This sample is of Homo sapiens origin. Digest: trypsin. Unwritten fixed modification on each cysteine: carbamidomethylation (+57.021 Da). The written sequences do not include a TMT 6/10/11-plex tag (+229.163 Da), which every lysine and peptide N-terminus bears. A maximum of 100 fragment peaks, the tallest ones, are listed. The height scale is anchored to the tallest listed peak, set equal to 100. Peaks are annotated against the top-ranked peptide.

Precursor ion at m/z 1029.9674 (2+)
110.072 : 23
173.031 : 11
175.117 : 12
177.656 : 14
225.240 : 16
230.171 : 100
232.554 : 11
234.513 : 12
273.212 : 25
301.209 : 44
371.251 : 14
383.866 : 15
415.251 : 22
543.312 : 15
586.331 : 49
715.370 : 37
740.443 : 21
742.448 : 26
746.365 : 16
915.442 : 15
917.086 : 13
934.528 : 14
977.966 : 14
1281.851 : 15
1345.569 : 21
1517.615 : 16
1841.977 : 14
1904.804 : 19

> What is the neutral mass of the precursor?
2057.920 Da, where the mass equals 2 times (m/z − 1.00728).

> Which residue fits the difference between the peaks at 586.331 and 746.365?
A gap of 160.034 fits cysteine (C) with carbamidomethylation, residue mass 160.031.

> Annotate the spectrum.
ion	m/z
y1 +R	175.12
y5	586.33
y6 +C	746.37
b1 +A	301.21
b2 +N	415.25
b3 +Q	543.31
b5 +GD	715.37
b7 +EA	915.44
a1	273.21
imm. H	110.07
cleaved tag	230.17

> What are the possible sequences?
ANQGDEACTHCPINSR - 99%

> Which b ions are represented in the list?
b1, b2, b3, b5 and b7.